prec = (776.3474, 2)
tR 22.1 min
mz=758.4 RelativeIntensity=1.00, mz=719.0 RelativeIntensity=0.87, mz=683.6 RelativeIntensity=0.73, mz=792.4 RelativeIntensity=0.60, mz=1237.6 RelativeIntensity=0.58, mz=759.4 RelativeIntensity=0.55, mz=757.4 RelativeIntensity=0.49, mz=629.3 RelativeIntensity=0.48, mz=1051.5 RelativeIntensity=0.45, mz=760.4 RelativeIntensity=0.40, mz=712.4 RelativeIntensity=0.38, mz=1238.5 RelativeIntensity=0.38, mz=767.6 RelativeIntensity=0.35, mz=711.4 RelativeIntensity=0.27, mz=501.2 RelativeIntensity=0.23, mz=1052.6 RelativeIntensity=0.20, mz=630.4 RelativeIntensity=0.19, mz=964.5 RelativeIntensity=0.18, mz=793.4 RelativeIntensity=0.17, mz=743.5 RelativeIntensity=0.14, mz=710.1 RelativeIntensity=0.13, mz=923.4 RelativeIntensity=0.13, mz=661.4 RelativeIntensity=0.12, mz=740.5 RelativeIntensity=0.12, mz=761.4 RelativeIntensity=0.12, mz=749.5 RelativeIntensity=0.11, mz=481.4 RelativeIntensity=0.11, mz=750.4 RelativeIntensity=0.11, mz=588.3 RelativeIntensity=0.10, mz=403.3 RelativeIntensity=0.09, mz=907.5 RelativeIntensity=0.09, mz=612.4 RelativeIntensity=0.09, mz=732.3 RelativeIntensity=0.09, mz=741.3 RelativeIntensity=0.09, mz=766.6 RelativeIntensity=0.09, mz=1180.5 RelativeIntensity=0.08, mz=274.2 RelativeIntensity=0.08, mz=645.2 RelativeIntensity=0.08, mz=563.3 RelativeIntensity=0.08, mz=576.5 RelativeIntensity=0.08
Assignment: DAKGESGDYPEEVR - 99%
Chemical formula: C64H98N18O27 | Precursor mass error: -3.0 ppm | Matched intensity: 60% | Precursor neutral mass: 1550.680 Da | Order taken from the database: P10-E11, V13-R14
Annotation: 274.2: y2; 403.3: y3; 629.3: y5; 792.4: y6; 907.5: y7; 964.5: y8; 1051.5: y9; 1180.5: y10; 1237.6: y11; 683.6: y12++; 719.0: y13++; 501.2: b5; 588.3: b6; 645.2: b7; 923.4: b9; 612.4: y5-NH3; 710.1: y13-H2O++; 732.3: a8; 767.6: prec-H2O++; 630.4: y5 13C; 793.4: y6 13C; 1052.6: y9 13C; 1238.5: y11 13C

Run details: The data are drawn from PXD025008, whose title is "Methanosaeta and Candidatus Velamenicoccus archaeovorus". Experimental condition: run type: fraction series; organism: Methanosaeta and Candidatus Velamenicoccus archaeovorus (enrichment culture); material: cells; medium: methanogenic medium with limonene as carbon source; fraction: gel slice 10. Enzyme: trypsin. Fragmentation was carried out by CID, with LTQ Orbitrap Velos as the instrument. MS2 resolution: low (0.5 m/z tolerance).